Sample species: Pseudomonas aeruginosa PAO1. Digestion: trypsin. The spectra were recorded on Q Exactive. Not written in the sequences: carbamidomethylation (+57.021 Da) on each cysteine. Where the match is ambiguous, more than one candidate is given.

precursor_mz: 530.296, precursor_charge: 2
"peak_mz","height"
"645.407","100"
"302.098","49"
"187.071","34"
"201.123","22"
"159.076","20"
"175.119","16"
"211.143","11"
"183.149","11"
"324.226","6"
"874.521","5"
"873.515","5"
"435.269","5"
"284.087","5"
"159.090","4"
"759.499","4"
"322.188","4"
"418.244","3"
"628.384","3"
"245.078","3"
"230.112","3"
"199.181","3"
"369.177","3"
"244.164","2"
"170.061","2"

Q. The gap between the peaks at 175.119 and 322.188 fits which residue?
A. It works out to 147.069, which fits phenylalanine (F) (residue mass 147.068).

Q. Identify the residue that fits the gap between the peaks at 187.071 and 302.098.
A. The match is aspartate (D): gap 115.027, residue mass 115.027.

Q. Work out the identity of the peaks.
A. 645.41 [y_5], 302.10 [b_3], 187.07 [b_2], 159.08 [a_2], 175.12 [y_1], 211.14 [internal IP], 183.15 [internal IP-CO], 324.23 [internal IPL], 874.52 [y_7 13C], 873.52 [y_7], 435.27 [y_3], 284.09 [b_3-H2O], 322.19 [y_2], 418.24 [y_3-NH3], 628.38 [y_5-NH3], 245.08 [internal ED]

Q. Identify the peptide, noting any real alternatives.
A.
1) GEDIPLLFR, probability 99%